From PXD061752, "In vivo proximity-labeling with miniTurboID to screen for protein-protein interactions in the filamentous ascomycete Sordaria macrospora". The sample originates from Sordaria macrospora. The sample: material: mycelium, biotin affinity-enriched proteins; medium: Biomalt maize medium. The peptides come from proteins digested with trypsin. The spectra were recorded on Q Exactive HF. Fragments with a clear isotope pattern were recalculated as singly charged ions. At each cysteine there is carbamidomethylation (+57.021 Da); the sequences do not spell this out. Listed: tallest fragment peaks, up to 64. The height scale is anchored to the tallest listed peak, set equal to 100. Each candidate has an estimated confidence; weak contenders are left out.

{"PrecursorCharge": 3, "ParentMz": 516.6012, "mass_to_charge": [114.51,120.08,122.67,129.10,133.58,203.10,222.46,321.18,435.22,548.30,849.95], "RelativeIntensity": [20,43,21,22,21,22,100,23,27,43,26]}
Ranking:
1. NELATGATEIINSSK: tentative, 60%
Neutral mass: 1546.782 Da
Ion assignments:
- 548.30: y5
- 435.22: y4
- 321.18: y3
- 129.10: y1-H2O